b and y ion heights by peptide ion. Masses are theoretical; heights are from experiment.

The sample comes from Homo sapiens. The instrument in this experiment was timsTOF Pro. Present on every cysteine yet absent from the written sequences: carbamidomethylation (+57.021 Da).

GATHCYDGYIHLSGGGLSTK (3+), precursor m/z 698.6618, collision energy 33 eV
335.193 15 y(3)
367.172 70 b(4)
478.762 80 y(10)^2+
562.320 58 y(6)
616.835 57 y(12)^2+
619.341 50 y(7)
638.264 61 b(11)^2+
645.346 53 y(13)^2+
690.266 50 b(6)
694.806 39 b(12)^2+
706.373 24 y(8)
766.833 78 b(14)^2+
784.391 62 y(15)^2+
805.293 55 b(7)
819.457 44 y(9)
823.854 100 b(16)^2+
862.315 35 b(8)
923.912 49 b(18)^2+
932.936 48 y(17)^2+
956.516 16 y(10)
1025.378 25 b(9)
1138.462 44 b(10)

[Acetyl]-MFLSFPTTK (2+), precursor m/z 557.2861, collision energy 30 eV
248.160 49 y(2)
349.208 44 y(3)
446.261 57 y(4)
593.329 63 y(5)
680.361 100 y(6)
793.445 22 y(7)
940.514 58 y(8)

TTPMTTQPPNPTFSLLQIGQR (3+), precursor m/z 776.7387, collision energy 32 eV
360.199 86 y(3)
414.259 79 y(7)^2+
431.196 48 b(4)
473.283 64 y(4)
532.244 97 b(5)
601.342 65 y(5)
630.359 73 y(11)^2+
633.291 24 b(6)
714.426 78 y(6)
735.907 62 y(13)^2+
761.350 100 b(7)
784.433 53 y(14)^2+
827.510 61 y(7)
858.403 47 b(8)
914.542 50 y(8)
949.510 50 y(17)^2+
1061.610 70 y(9)
1063.557 72 y(19)^2+
1069.498 14 b(10)
1162.658 40 y(10)
1259.711 38 y(11)
1267.599 35 b(12)